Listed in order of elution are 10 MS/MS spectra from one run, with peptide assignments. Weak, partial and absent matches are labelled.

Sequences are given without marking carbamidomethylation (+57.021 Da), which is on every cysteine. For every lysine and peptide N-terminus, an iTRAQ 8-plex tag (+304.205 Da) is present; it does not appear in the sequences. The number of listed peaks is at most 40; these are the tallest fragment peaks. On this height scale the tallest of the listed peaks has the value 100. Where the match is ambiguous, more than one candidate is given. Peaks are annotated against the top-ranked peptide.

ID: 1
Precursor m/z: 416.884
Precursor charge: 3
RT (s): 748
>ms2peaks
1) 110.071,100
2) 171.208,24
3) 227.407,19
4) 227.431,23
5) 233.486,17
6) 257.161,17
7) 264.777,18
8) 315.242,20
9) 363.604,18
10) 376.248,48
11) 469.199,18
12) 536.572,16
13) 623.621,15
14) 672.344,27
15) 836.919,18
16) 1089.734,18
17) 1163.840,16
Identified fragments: no assignments
Leading candidate: unidentified
Neutral mass: 1247.630 Da

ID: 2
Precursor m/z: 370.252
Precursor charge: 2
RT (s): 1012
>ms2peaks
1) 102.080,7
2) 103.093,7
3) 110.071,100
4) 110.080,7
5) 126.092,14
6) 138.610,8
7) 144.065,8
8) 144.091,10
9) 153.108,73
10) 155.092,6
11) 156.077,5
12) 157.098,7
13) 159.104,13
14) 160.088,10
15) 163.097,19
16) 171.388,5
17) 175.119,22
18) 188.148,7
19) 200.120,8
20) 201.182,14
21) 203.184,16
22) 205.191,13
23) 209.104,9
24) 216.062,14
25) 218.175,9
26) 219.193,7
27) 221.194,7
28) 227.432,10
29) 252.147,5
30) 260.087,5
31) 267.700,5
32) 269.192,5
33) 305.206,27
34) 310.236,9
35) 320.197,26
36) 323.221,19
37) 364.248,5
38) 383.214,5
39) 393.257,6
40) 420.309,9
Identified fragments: no assignments
Leading candidate: no peptide assigned
Neutral mass: 738.489 Da

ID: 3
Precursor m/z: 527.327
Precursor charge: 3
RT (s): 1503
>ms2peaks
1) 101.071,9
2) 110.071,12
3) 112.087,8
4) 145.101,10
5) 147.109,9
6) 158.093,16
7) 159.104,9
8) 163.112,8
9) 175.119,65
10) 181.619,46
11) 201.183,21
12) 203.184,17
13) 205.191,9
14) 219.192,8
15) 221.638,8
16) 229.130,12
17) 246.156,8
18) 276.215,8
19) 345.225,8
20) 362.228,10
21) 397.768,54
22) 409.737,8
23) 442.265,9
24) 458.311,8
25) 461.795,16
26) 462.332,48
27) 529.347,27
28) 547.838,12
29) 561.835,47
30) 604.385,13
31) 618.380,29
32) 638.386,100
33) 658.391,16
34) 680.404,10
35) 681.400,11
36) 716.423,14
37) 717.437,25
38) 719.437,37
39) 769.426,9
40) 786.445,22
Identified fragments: y1 (175.119), y8 (786.445), b1 (362.228), b2²⁺ (397.768), b6²⁺ (547.838), b7²⁺ (604.385), y1-NH3 (158.093), y7-H2O (681.400), y8-NH3 (769.426), imm R-NH3 (112.087)
Leading candidate: GKSAAALTPR, 0.55
Neutral mass: 1578.959 Da

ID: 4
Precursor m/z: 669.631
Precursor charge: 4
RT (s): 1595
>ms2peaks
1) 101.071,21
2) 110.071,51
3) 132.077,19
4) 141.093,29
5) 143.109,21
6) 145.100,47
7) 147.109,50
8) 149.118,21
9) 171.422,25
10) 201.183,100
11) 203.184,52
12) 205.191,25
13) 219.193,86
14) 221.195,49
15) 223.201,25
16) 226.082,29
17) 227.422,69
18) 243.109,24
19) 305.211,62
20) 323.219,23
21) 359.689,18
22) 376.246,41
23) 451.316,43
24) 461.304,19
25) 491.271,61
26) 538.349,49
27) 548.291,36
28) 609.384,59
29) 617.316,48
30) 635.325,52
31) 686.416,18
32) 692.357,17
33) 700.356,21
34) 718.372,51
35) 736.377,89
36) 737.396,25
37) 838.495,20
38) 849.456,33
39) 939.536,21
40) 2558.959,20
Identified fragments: y1 (451.316), y2 (538.349), y3 (609.384), y5 (838.495), y6 (939.536), y7²⁺ (686.416), b1 (376.246), b2 (491.271), b3 (548.291), b4 (635.325), b5 (736.377), b6 (849.456), b4-H2O (617.316), b5-H2O (718.372), imm Q (101.071), intact tag (305.211)
Leading candidate: ADGSTINQNVKTTQASK, 0.99
Explained intensity: 45%
Bond coverage: 12 of 16
Neutral mass: 2674.495 Da
Residues whose order the peaks leave open: N7-V10, T13-Q14

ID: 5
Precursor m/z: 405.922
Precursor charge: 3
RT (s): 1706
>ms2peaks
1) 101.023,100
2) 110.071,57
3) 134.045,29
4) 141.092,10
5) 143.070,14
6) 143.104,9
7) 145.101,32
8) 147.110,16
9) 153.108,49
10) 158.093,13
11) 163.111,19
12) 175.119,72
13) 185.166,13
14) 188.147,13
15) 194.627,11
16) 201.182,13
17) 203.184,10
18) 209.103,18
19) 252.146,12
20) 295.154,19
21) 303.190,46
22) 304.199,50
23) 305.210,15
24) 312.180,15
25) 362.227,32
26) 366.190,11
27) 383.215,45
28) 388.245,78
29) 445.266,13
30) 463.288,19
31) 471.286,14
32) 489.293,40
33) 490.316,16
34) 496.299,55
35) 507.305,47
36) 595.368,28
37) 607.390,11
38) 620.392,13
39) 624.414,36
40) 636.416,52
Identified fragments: no assignments
Leading candidate: unknown
Neutral mass: 1214.744 Da

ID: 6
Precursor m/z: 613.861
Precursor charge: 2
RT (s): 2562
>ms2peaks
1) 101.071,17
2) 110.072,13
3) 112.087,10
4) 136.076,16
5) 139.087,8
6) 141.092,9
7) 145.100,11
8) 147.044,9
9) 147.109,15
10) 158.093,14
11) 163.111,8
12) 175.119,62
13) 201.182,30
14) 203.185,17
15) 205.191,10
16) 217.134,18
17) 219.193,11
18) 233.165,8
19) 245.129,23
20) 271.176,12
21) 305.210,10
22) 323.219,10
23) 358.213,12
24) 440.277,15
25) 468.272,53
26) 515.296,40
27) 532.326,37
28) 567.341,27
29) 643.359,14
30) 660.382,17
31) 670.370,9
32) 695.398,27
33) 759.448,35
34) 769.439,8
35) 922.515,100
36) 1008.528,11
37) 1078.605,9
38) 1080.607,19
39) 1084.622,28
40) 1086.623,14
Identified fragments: y1 (175.119), y4 (532.326), y5 (660.382), y6 (759.448), b1 (468.272), b2 (567.341), b3 (695.398), y1-NH3 (158.093), y2-NH3 (271.176), y4-NH3 (515.296), y5-NH3 (643.359), a1 (440.277), internal PF-CO (217.134), internal PF (245.129), internal PFL (358.213), imm Q (101.071), imm R-NH3 (112.087), imm Y (136.076), intact tag (305.210)
Leading candidate: YVQPFLR, 0.50
Neutral mass: 1225.707 Da

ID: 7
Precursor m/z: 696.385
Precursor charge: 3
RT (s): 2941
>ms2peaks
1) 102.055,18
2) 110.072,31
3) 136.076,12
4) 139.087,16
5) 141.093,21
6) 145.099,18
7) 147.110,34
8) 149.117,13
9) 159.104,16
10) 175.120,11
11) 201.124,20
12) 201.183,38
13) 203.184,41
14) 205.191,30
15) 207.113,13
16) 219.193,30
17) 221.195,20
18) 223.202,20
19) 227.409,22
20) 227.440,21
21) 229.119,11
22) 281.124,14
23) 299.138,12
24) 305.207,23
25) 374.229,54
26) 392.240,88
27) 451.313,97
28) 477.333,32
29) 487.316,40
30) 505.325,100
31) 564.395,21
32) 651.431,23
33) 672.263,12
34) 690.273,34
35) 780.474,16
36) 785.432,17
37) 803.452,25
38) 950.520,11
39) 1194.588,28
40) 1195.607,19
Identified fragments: y1 (451.313), y2 (564.395), y3 (651.431), y4 (780.474), b1 (392.240), b2 (505.325), b6 (803.452), b7 (950.520), b9 (1194.588), b2-H2O (487.316), a2 (477.333), internal SL (201.124), internal DL (229.119), imm E (102.055)
Leading candidate: SIPGGSFEDLESLK, 0.99
Explained intensity: 47%
Bond coverage: 9 of 13
Neutral mass: 2086.133 Da
Residues whose order the peaks leave open: P3-S6, E8-D9

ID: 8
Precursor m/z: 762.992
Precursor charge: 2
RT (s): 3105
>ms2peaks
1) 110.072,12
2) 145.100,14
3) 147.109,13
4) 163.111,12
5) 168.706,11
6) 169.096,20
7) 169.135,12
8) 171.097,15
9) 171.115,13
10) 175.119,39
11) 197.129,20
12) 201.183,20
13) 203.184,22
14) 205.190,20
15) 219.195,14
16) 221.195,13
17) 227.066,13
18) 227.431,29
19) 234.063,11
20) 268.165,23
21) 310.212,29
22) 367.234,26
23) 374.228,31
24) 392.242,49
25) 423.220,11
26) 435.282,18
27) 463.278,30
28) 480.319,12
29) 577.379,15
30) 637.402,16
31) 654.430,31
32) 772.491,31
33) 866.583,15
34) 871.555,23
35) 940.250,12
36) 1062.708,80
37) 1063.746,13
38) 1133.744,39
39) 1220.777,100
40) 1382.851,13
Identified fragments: y1 (175.119), y6 (654.430), y8 (866.583), y10 (1062.708), y11 (1133.744), b1 (392.242), b2 (463.278), b5 (772.491), b6 (871.555), y6-NH3 (637.402), a2 (435.282), internal APV (268.165), internal PVL (310.212), internal VPAV (367.234), internal PAVVL (480.319)
Leading candidate: SAPVLVPAVVLR, 0.85
Explained intensity: 49%
Bond coverage: 6 of 11
Neutral mass: 1523.969 Da
Residues whose order the peaks leave open: P3-V4, P7-L11

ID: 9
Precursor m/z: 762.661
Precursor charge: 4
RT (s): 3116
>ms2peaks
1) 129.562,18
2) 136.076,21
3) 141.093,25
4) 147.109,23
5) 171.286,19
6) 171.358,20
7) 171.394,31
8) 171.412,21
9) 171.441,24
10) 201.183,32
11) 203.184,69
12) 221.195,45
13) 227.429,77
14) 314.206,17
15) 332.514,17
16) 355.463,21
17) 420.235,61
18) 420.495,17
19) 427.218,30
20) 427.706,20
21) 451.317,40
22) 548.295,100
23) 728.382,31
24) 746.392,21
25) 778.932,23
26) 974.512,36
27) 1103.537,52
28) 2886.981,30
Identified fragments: y1 (451.317), y8²⁺ (778.932), b1 (420.235), b2 (548.295), b4 (746.392), b6 (974.512), b7 (1103.537), b4-H2O (728.382), internal PTID (427.218)
Leading candidate: DQPTIDEIFQDLDTNKDK, 0.90
Explained intensity: 42%
Bond coverage: 7 of 17
Neutral mass: 3046.615 Da
Residues whose order the peaks leave open: P3-T4, I5-D6, I8-Q10, D11-D17

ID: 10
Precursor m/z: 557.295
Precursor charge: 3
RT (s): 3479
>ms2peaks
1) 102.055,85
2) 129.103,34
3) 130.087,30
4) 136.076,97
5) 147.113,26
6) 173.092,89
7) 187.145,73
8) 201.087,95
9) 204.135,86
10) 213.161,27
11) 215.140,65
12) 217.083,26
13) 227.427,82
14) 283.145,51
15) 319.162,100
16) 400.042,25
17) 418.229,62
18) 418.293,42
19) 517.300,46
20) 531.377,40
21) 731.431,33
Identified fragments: no assignments
Leading candidate: none found
Neutral mass: 1668.863 Da

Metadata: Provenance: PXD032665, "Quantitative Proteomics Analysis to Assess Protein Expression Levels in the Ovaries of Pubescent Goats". Sample: Capra hircus. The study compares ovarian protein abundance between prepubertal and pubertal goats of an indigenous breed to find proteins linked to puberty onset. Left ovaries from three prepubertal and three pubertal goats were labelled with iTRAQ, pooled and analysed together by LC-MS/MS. The sample: strain: Anhui white goat; material: ovary; itraq mix: prepubertal and pubertal ovaries. Cleaved with trypsin. Instrument used: Q Exactive HF.